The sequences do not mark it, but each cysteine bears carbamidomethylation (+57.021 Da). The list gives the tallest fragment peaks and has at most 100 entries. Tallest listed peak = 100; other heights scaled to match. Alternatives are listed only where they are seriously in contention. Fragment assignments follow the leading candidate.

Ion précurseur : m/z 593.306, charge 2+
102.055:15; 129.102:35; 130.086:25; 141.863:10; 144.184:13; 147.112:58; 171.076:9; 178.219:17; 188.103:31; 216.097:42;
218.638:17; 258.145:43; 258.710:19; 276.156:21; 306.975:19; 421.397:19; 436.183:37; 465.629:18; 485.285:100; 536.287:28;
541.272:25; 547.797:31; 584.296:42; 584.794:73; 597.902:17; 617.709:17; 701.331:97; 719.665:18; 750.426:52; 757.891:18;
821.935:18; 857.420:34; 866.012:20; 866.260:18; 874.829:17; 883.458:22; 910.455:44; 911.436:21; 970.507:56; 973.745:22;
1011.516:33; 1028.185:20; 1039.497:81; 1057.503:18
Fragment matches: 147.112 is y1, 276.156 is y2, 436.183 is y3, 701.331 is y6, 857.420 is y7, 970.507 is y8, 536.287 is y9(2+), 216.097 is b2, 485.285 is b4, 750.426 is b7, 910.455 is b8, 1039.497 is b9, 129.102 is y1-H2O, 130.086 is y1-NH3, 258.145 is y2-H2O, 188.103 is a2, 584.296 is p-H2O(2+), 584.794 is p-NH3(2+), 102.055 is imm E
Putative peptide: NTLRPPACEK (0.99)
PTMs: only the fixed ones
Formula: C49H84N16O16S
Intensity explained: 66%
Observed mass: 1184.597 Da

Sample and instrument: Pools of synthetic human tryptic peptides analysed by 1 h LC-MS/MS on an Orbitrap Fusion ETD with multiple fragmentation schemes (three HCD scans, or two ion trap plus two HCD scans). Conditions of this sample: run type: standard. Tandem mass spectra were obtained by HCD. Source: synthetic peptides.